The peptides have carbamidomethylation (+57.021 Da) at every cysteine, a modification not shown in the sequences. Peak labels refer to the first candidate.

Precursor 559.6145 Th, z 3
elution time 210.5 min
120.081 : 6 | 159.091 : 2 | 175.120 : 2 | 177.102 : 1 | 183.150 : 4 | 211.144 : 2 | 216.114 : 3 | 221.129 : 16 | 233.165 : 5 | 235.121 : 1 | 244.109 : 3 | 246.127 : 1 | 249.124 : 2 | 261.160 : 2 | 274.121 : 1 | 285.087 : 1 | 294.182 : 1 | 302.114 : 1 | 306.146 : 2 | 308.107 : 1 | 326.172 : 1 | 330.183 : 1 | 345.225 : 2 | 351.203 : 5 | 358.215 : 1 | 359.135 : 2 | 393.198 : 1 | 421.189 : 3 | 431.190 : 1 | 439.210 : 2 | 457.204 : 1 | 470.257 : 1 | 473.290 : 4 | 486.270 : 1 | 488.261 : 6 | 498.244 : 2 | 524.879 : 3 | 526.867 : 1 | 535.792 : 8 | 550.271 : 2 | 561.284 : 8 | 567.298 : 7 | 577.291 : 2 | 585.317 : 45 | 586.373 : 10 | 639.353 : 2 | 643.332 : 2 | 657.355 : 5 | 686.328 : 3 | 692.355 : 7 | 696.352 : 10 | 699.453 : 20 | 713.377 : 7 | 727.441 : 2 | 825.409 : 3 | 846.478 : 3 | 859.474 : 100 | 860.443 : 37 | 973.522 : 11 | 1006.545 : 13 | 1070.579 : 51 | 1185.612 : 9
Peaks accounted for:
294.182 → y2+ +FK
351.203 → y3+ +G
488.261 → y4+ +H
585.317 → y5+ +P
713.377 → y6+ +Q
860.443 → y7+ +F
973.522 → y8+ +I
1070.579 → y9+ +P
535.792 → y9++
1185.612 → y10+ +D
249.124 → b2+ +TF
306.146 → b3+ +G
696.352 → y6-NH3+
221.129 → a2+
183.150 → int(PI-CO)
211.144 → int(PI)
216.114 → int(GW-CO)
233.165 → int(IF-CO)
235.121 → int(PH)
244.109 → int(GW)
261.160 → int(IF)
274.121 → int(WD-CO)
302.114 → int(WD)
326.172 → int(DPI)
358.215 → int(PIF)
359.135 → int(GWD)
439.210 → int(PHGF)
486.270 → int(PIFQ)
120.081 → Imm-F
159.091 → Imm-W
ID: TFGWDPIFQPHGFK
Posterior probability: 99%
PTMs: none | Error: +4.1 ppm | Matched intensity: 53% | Backbone bonds with an ion: 11 of 13 | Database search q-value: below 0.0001 | Source protein: Inosine triphosphate pyrophosphatase (BN1205_047150, B9QFY1) | Position in protein: 175-188 | Observed mass: 1675.822 Da | Residues the ladder does not order: T1-F2, F13-K14

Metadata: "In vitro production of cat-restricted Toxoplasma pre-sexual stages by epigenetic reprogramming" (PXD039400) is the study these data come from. Organisms in this study: Homo sapiens and Toxoplasma gondii RH. Conditions of this sample: strain: RH AP2XII-1 mAID / AP2XI-2 mAID; material: infected human foreskin fibroblast cells; genotype: AP2XII-1 and AP2XI-2 conditional double knockdown (auxin-inducible degron); treatment: indole-3-acetic acid (AP2 depletion); time: 48 h; medium: DMEM with 10% fetal bovine serum. The digestion used trypsin. Run on Q Exactive HF.